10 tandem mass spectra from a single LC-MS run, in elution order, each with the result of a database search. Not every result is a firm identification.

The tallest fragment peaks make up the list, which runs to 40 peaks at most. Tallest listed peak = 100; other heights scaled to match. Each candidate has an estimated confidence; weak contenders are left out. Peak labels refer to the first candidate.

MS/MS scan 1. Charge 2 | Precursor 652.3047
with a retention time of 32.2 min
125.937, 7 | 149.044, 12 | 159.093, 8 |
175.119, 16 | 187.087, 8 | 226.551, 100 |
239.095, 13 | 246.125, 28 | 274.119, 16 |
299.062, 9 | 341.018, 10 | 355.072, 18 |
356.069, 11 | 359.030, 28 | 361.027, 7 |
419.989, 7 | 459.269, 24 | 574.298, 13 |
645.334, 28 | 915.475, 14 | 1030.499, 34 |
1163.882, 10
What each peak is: 159.093 is immonium W | 175.119 is y1 | 246.125 is a2 | 274.119 is b2 | 459.269 is y4 | 574.298 is y5 | 645.334 is y6 | 915.475 is y9 | 1030.499 is y10
Likeliest peptide: SWDGNVAN[Deamidated]GVQR (high)
Calculated monoisotopic mass: 1302.5953 Da; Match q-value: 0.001

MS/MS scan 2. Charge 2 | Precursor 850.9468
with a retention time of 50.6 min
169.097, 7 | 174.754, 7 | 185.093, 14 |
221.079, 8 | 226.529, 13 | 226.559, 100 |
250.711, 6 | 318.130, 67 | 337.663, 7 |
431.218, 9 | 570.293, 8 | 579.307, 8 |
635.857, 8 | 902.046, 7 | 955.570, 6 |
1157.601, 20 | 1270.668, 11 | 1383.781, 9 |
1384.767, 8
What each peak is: 169.097 is b2 | 185.093 is PS internal | 221.079 is y2 | 318.130 is y3 | 431.218 is y4 | 570.293 is b12-H2O²⁺ | 579.307 is b12²⁺ | 635.857 is b13²⁺ | 1157.601 is b12 | 1270.668 is b13 | 1383.781 is b14
Likeliest peptide: APTAKPVYGSGQILPSD (fairly high)
Calculated monoisotopic mass: 1699.8781 Da; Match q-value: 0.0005; Specificity: one end was not made by the enzyme

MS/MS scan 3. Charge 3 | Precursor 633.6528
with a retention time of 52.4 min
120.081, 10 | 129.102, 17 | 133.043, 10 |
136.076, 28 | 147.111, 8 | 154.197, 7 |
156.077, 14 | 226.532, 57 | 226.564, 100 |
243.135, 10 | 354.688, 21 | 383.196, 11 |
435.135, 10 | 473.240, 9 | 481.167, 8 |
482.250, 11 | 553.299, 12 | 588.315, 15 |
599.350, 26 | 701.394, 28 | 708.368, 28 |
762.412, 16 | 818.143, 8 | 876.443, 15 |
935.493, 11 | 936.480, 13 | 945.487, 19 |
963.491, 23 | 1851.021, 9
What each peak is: 136.076 is immonium Y | 156.077 is y1 | 354.688 is y7²⁺ | 473.240 is b8-H2O²⁺ | 482.250 is b8²⁺ | 553.299 is PAVDVA internal | 599.350 is b5 | 708.368 is y7 | 762.412 is b6 | 935.493 is a8 | 945.487 is b8-H2O | 963.491 is b8
Likeliest peptide: RLVTEYNSPMPAVDVAH (fairly high)
Calculated monoisotopic mass: 1897.9356 Da; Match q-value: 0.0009; Specificity: one end was not made by the enzyme

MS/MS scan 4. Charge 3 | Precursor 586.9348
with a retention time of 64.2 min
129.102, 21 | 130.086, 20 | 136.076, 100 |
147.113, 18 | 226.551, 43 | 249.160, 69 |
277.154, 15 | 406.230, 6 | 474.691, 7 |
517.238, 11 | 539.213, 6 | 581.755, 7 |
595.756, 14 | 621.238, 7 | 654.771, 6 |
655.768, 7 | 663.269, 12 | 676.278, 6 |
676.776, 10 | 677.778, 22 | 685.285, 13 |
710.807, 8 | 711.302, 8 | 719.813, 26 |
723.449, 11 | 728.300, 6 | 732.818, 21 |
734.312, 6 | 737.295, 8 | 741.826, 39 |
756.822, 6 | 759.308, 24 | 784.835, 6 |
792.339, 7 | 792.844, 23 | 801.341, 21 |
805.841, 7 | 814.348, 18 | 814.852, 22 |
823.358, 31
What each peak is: 129.102 is y1-H2O | 130.086 is y1-NH3 | 136.076 is immonium Y | 147.113 is y1 | 249.160 is a2 | 277.154 is b2 | 406.230 is y4 | 676.278 is y11-H2O²⁺ | 676.776 is y11-NH3²⁺ | 685.285 is y11²⁺ | 732.818 is y12-H2O²⁺ | 741.826 is y12²⁺ | 814.348 is y13-H2O²⁺ | 814.852 is y13-H2O²⁺+i | 823.358 is y13²⁺
Likeliest peptide: LYINEYNIEYTGTK with a calcium ion in place of two protons (+37.947 Da); the site is not settled (low)

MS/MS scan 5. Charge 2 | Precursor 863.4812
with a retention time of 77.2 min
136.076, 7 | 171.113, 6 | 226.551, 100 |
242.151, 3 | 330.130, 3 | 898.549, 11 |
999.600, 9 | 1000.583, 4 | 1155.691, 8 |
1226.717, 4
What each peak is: 171.113 is b2 | 242.151 is b3 | 330.130 is AEE internal | 898.549 is y8 | 999.600 is y9 | 1155.691 is y11 | 1226.717 is y12
Likeliest peptide: AVAEEAGVTPPAIVVFR (fairly high)
Calculated monoisotopic mass: 1724.9461 Da; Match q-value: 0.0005; Specificity: one end was not made by the enzyme

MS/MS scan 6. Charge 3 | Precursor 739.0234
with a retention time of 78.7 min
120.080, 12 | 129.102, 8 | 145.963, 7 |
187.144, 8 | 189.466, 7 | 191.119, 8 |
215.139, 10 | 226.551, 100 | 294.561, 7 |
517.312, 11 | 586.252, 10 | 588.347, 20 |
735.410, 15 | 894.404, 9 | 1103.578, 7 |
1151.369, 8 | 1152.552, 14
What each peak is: 120.080 is immonium F | 517.312 is y4 | 588.347 is y5 | 735.410 is y6 | 894.404 is b8 | 1152.552 is y11
Likeliest peptide: LGSFC[Carbamidomethyl]LSEPASGSDAFALQTR as its M+1 isotope (fairly high)
Calculated monoisotopic mass: 2213.0423 Da; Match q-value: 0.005

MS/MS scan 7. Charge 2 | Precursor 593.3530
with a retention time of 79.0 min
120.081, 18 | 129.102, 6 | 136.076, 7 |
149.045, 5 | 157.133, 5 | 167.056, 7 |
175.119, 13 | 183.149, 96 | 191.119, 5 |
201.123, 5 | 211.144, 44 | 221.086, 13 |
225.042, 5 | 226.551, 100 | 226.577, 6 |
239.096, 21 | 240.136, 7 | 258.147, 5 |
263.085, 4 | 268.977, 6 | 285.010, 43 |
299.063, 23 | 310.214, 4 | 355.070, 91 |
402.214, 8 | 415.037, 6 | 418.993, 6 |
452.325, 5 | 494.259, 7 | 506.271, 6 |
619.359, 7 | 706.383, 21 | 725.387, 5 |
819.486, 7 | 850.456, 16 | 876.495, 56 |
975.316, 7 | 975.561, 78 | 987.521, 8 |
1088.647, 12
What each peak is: 120.081 is immonium F | 175.119 is y1 | 183.149 is a2 | 201.123 is LS internal | 211.144 is b2 | 240.136 is GLS-H2O internal | 258.147 is GLS internal | 310.214 is b3 | 402.214 is y3-NH3 | 506.271 is y4 | 619.359 is y5 | 706.383 is y6 | 819.486 is y7 | 876.495 is y8 | 975.561 is y9 | 1088.647 is y10
Likeliest peptide: PIVGLSISPFR (high)
Calculated monoisotopic mass: 1184.6917 Da; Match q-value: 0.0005; Specificity: one end was not made by the enzyme

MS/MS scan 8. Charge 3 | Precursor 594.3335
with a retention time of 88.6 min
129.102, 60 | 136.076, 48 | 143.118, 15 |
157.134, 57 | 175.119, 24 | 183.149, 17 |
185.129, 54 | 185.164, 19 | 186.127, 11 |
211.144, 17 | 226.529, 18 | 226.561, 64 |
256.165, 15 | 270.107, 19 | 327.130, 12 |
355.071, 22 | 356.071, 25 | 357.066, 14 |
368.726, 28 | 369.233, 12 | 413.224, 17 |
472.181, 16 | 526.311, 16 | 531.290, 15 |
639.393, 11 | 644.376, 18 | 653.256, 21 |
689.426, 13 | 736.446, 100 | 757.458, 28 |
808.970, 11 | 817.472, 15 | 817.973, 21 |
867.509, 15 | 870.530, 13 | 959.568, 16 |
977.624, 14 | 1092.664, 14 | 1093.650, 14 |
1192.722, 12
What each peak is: 143.118 is a2 | 175.119 is y1 | 531.290 is y4 | 644.376 is y5 | 757.458 is y6 | 870.530 is y7
Likeliest peptide: AVAEAPDGSLILLENLR (low); else AVAEAPN[Deamidated]GSLILLENLR (low)

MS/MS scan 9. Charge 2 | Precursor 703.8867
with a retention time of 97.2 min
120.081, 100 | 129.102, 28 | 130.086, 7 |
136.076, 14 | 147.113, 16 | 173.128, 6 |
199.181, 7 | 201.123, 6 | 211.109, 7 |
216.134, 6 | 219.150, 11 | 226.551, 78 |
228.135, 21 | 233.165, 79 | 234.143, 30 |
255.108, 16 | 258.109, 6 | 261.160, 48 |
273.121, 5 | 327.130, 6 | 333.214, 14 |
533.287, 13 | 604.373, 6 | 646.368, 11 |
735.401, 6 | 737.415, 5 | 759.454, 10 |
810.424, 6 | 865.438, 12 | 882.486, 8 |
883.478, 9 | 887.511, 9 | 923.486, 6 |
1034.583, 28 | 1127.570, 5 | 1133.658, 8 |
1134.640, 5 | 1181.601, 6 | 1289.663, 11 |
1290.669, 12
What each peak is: 120.081 is immonium F | 255.108 is b3-H2O | 273.121 is b3 | 533.287 is y5 | 646.368 is y6 | 759.454 is y7 | 887.511 is y8 | 1034.583 is y9 | 1133.658 is y10
Likeliest peptide: NGTVFQLLGIMGR as its M+1 isotope (high)
Calculated monoisotopic mass: 1404.7548 Da; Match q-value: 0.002

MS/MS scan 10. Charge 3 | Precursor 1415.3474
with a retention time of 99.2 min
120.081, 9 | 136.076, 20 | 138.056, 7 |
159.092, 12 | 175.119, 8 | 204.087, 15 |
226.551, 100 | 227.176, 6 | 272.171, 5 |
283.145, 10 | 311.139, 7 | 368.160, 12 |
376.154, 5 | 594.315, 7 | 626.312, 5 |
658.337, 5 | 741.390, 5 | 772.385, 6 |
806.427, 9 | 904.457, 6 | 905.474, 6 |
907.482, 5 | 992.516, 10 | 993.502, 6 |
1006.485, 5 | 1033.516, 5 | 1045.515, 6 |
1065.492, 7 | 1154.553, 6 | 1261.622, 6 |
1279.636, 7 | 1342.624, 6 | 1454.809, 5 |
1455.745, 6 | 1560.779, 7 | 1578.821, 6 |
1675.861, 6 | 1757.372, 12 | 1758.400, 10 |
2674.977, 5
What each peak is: 120.081 is immonium F | 136.076 is immonium Y | 283.145 is a2 | 311.139 is b2 | 368.160 is b3 | 594.315 is y5 | 741.390 is y6 | 904.457 is y7 | 1033.516 is y8 | 1261.622 is y10 | 1455.745 is y25²⁺ | 1560.779 is y13
Likeliest peptide: FYGYSNPYDNLSVKSLQVHTIQQ[Deamidated]AIDDLEYFAYNVK (very low); else FYGYSNPYDNLSVKSLQ[Deamidated]VHTIQQAIDDLEYFAYNVK (very low); else FYGYSNPYDNLSVKSLQVHTIQ[Deamidated]QAIDDLEYFAYNVK (very low); else FYGYSNPYDN[Deamidated]LSVKSLQVHTIQQAIDDLEYFAYNVK (very low)

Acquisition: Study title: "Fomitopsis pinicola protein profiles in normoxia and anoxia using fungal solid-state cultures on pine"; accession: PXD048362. Sample source (organism): Fomitopsis pinicola. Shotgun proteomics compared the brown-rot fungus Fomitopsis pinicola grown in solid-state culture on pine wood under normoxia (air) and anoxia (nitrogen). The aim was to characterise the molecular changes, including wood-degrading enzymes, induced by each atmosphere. The protease here was trypsin. Spectra from Orbitrap Exploris 480.